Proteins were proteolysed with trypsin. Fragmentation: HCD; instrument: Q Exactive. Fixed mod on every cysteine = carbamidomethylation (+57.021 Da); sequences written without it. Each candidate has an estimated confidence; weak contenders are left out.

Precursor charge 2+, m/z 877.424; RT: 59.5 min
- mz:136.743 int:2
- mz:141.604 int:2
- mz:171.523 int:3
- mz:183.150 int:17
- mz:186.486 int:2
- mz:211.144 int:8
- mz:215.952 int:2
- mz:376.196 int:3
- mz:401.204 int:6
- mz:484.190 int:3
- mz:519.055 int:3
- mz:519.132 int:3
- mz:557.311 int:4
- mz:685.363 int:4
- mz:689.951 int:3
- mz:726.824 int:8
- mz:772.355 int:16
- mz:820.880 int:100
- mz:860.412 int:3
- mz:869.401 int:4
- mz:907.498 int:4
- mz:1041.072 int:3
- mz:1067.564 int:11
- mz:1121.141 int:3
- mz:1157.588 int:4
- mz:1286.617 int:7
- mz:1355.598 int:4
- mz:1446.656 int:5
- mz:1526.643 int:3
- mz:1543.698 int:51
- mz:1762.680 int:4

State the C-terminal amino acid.
Leucine or isoleucine, i.e. L/I.

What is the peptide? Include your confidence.
LPPCENMNLQRPDGL
Posterior probability: 0.99

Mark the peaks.
401.204 y4
557.311 y5
685.363 y6
1286.617 y11
1446.656 y12
1543.698 y13
772.355 y13^2+
820.880 y14^2+
211.144 b2
183.150 a2
484.190 int(PPCE)

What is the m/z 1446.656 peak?
Peak m/z 1446.656 -> y12: the last 12 residues (CENMNLQRPDGL), charge 1+.

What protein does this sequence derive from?
Microfibrillar-associated protein 5 (Mfap5, Q9QZJ6), residues 150 to 164.

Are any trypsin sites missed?
Missed sites: 0.